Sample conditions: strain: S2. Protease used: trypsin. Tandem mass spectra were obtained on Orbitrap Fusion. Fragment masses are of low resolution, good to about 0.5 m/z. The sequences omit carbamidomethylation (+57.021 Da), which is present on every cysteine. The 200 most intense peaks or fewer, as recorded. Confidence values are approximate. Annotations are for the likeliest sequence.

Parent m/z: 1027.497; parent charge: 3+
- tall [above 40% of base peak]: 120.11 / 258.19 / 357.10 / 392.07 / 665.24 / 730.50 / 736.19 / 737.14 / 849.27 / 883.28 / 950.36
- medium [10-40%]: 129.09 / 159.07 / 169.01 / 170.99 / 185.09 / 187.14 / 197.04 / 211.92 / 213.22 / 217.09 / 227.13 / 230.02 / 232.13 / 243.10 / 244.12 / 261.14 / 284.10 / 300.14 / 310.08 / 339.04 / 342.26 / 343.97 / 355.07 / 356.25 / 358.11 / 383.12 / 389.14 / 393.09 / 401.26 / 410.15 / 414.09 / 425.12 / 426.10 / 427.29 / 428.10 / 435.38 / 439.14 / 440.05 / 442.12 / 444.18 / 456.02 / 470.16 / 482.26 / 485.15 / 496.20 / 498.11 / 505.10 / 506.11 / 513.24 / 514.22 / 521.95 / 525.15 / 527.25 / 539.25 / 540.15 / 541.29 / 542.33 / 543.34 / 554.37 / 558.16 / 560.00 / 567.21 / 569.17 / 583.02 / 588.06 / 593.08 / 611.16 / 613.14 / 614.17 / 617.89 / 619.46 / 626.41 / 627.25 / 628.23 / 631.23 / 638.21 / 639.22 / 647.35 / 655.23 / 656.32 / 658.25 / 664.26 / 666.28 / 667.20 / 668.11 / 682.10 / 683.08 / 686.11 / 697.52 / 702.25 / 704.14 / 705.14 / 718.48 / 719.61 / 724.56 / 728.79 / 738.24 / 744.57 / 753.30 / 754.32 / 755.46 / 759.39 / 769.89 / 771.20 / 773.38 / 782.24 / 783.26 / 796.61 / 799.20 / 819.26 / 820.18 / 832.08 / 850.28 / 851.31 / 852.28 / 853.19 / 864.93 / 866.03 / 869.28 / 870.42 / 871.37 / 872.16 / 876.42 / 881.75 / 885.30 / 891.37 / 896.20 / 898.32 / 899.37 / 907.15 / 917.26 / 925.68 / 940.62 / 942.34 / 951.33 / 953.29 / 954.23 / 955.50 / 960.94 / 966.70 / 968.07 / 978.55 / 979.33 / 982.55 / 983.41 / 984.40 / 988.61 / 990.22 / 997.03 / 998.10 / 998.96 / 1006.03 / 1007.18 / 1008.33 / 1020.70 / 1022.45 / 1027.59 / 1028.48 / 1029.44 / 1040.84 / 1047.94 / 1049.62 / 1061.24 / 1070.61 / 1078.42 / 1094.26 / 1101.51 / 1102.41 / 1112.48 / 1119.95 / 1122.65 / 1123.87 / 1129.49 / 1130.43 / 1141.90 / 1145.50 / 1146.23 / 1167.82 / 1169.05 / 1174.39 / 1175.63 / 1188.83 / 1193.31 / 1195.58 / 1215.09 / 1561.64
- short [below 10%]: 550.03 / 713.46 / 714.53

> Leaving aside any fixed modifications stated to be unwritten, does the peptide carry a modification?
No modification to report.

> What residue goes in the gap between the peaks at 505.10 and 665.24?
A difference of 160.14 is observed; it matches cysteine (C) with carbamidomethylation, residue mass 160.03.

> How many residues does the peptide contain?
Its length is 28 residues.

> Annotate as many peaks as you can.
  120.11 imm. F
  230.02 a2
  232.13 y2
  357.10 b3
  358.11 b3 M+1
  392.07 y3
  470.16 b4
  505.10 y4
  506.11 y4 M+1
  569.17 b5
  665.24 y5
  736.19 y6
  737.14 y6 M+1
  753.30 b7-18
  754.32 b7-18 M+1
  849.27 y7
  850.28 y7 M+1
  852.28 b8-18
  853.19 b8-18 M+1
  870.42 b8
  950.36 y8
  951.33 y8 M+1
  983.41 b9
  1006.03 y18^2
  1049.62 y19^2
  1078.42 y9

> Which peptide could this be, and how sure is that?
WAVLVDSVLSPTAASEFDNQTLACLCGR (prob. 99%)

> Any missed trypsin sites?
The peptide contains none.

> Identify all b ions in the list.
b3, b4, b5, b8 and b9.

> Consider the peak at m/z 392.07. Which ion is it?
What appears at m/z 392.07 is y3, namely the last 3 residues (CGR), charge 1+.

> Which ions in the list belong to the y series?
y2, y3, y4, y5, y6, y7, y8, y9, y18 and y19.